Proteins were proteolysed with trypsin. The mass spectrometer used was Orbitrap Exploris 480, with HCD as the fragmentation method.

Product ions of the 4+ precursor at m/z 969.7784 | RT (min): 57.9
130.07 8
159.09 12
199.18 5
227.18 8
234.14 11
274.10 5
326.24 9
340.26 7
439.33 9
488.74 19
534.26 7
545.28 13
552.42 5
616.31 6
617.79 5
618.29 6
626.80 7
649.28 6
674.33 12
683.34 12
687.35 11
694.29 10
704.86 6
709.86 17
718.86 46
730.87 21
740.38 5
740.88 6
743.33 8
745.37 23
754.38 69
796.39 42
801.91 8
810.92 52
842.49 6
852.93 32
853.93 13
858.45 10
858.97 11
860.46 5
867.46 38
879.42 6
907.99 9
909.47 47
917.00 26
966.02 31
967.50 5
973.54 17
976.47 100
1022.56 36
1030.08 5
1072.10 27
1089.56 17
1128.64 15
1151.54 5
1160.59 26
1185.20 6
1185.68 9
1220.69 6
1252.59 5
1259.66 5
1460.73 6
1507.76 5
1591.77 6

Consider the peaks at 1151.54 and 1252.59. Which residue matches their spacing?
Gap 101.05: threonine (T), residue mass 101.05.

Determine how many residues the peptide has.
It has 37 residues.

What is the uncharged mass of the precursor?
A neutral mass of 3875.084 Da follows from (m/z − 1.00728) × 4.

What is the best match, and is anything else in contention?
TGDFLDKSTWTLAALLVILILMSNVALPGKGSNSDSK
Est. probability: 0.99

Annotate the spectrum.
y2 = 234.14 | y7 = 694.29 | y9 = 879.42 | y10 = 976.47 | y10^2+ = 488.74 | y11 = 1089.56 | y11^2+ = 545.28 | y12 = 1160.59 | y13 = 1259.66 | y14^2+ = 687.35 | y15 = 1460.73 | y15^2+ = 730.87 | y16 = 1591.77 | y16^2+ = 796.39 | y17^2+ = 852.93 | y18^2+ = 909.47 | y19^2+ = 966.02 | y20^2+ = 1022.56 | y21^2+ = 1072.10 | y22^2+ = 1128.64 | y24^2+ = 1220.69 | b3 = 274.10 | b5 = 534.26 | b6 = 649.28 | b10 = 1151.54 | b11 = 1252.59 | b11^2+ = 626.80 | b12^2+ = 683.34 | b13^2+ = 718.86 | b14 = 1507.76 | b14^2+ = 754.38 | b15^2+ = 810.92 | b16^2+ = 867.46 | b17^2+ = 917.00 | b18^2+ = 973.54 | b19^2+ = 1030.08 | b11-H2O^2+ = 617.79 | b11-NH3^2+ = 618.29 | b12-H2O^2+ = 674.33 | b13-H2O^2+ = 709.86 | b14-H2O^2+ = 745.37 | b15-H2O^2+ = 801.91 | b16-H2O^2+ = 858.45 | b17-H2O^2+ = 907.99 | int(LL-CO) = 199.18 | int(LL) = 227.18 | int(LLV) = 326.24 | int(ILI) = 340.26 | int(LLVI) = 439.33 | imm(W) = 159.09

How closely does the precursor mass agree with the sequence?
Compared with the calculated m/z (969.7761), the error amounts to +2.3 ppm.